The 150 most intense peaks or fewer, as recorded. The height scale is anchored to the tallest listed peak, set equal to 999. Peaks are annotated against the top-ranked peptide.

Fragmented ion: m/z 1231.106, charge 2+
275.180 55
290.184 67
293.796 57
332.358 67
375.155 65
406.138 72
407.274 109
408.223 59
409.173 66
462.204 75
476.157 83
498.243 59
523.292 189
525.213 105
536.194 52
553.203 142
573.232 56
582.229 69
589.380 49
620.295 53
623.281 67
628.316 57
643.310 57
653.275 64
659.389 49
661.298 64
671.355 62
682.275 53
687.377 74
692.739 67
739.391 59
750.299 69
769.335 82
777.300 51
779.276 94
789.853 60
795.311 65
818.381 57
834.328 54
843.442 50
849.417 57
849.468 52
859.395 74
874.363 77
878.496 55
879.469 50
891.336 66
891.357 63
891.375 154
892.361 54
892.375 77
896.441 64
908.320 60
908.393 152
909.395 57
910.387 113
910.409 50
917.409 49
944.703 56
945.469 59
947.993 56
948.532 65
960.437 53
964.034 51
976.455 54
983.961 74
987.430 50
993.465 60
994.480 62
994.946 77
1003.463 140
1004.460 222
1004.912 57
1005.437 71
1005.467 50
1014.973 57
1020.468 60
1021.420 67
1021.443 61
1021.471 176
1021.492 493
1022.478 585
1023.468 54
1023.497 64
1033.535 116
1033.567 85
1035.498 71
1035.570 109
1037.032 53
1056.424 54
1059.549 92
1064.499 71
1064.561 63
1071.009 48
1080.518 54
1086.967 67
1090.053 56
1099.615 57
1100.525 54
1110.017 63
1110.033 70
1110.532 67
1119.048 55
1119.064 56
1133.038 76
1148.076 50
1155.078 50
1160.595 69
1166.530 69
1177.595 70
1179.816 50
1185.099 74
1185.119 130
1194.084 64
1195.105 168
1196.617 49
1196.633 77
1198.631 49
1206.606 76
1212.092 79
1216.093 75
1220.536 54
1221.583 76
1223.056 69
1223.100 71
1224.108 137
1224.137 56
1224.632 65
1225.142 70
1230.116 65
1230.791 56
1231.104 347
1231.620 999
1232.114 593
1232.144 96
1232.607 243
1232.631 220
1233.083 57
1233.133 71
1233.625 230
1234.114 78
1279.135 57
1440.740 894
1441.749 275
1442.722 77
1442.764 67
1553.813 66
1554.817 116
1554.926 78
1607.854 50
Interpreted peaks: 849.468 [y7], 1033.567 [y9], 1196.633 [y10], 1440.740 [y12], 1553.813 [y13], 406.138 [b4], 553.203 [b5], 795.311 [b7], 908.393 [b8], 1021.471 [b9], 777.300 [b7-H2O], 891.375 [b8-NH3], 1003.463 [b9-H2O], 1004.460 [b9-NH3], 1100.525 [b10-H2O], 525.213 [a5], 1231.104 [parent²⁺], 892.375 [b8-NH3+i], 909.395 [b8+i], 1005.467 [b9-NH3+i], 1441.749 [y12+i], 1442.764 [y12+2i], 1554.817 [y13+i]
Likeliest peptide: C[Carbamidomethyl]SSAFQNLLPFYSPVVEDFIK (90%)
Modifications: carbamidomethylation on C1; Matched intensity: 23%; Order not fixed by the main ion series: C1-A4, Q6-N7, P10-F11, S13-P14, V15-K21

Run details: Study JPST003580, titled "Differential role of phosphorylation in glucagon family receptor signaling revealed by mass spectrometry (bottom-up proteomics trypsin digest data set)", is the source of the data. Species of origin: Homo sapiens. The sample: strain: FreeStyle 293-F; material: cells; treatment: glucagon (1-29); dose: 1 µM; time: 10 min. The protein sample was treated with trypsin for digestion.